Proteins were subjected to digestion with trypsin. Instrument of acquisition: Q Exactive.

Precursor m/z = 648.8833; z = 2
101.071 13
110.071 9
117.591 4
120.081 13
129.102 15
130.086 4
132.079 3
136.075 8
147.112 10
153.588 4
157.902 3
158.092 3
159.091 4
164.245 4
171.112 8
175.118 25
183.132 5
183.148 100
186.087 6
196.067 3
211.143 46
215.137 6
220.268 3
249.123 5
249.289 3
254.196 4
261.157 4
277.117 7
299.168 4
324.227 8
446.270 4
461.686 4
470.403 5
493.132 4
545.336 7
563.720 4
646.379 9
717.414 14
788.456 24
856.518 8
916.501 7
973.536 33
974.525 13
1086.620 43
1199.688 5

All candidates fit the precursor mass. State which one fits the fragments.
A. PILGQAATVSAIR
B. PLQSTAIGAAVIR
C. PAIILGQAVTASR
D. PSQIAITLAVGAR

Answer: A
For the b and y ions, the match counts are 11 for A, 4 for B, 2 for C and 2 for D.

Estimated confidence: secure
Marked peaks: 101.071 -> Imm-Q, 158.092 -> y1-NH3, 171.112 -> internal LG, 175.118 -> y1, 183.148 -> a2, 186.087 -> internal GQ, 211.143 -> b2, 299.168 -> internal LGQ, 324.227 -> b3, 446.270 -> y4, 545.336 -> y5, 646.379 -> y6, 717.414 -> y7, 788.456 -> y8, 916.501 -> y9, 973.536 -> y10, 1086.620 -> y11, 1199.688 -> y12